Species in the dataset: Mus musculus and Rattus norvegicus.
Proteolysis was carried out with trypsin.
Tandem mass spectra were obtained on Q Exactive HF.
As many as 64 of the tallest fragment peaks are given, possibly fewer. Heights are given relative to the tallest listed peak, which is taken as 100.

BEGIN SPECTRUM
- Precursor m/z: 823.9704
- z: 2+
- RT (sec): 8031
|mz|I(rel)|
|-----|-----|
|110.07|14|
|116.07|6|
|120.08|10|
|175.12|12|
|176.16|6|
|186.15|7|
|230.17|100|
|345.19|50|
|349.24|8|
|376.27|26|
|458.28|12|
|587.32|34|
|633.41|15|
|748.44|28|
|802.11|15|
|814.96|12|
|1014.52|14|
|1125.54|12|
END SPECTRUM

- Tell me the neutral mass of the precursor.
  1645.926 Da, where the mass equals 2 times (m/z − 1.00728).

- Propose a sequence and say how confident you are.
  (+229.16)-DLELQADSAVK(+229.16) 0.99

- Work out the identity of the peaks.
  376.27 -> y1; 633.41 -> y4; 748.44 -> y5; 345.19 -> b1; 458.28 -> b2; 587.32 -> b3; 1014.52 -> b7; 814.96 -> p-H2O^2; 230.17 -> cleaved tag

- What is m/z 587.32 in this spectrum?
  The ion b3 accounts for m/z 587.32: the first 3 residues (DLE), charge 1+.

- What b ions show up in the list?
  b1, b2, b3 and b7.